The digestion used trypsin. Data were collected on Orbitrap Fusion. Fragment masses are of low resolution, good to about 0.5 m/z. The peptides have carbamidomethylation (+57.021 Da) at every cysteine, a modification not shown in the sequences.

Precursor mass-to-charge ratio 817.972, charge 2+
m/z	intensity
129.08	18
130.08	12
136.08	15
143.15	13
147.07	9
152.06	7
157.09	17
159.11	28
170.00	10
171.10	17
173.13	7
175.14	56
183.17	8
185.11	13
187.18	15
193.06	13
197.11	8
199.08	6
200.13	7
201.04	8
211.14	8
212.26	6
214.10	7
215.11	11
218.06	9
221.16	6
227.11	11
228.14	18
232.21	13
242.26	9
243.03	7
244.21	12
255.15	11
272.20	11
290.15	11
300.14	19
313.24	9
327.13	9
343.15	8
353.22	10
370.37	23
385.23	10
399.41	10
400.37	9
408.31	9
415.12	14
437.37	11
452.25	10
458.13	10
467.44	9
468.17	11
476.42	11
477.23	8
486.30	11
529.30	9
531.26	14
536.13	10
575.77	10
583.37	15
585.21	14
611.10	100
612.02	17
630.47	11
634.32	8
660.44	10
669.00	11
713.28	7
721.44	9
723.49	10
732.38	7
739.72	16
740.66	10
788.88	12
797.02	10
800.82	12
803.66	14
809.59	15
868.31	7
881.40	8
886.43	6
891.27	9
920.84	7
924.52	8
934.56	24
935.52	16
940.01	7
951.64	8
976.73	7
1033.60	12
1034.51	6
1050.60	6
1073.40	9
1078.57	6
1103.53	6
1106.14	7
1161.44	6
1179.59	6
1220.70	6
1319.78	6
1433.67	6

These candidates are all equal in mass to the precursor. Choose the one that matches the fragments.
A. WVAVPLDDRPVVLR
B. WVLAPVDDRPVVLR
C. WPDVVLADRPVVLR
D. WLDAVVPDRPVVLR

It is D, WLDAVVPDRPVVLR. Match counts for b and y ions: 6 for A, 6 for B, 6 for C and 13 for D.

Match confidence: high
Peak labels: 611.10 is y_11++, 175.14 is y_1, 934.56 is y_8-NH3, 300.14 is b_2, 157.09 is y_1-H2O, 935.52 is y_8-NH3 isotope, 583.37 is y_5, 415.12 is b_3, 585.21 is b_5, 1033.60 is y_9-NH3, 272.20 is a_2, 486.30 is y_4 or b_4, 468.17 is b_4-H2O, 476.42 is y_8++, 458.13 is a_4, 721.44 is y_6-H2O, 951.64 is y_8, 1050.60 is y_9, 1319.78 is a_12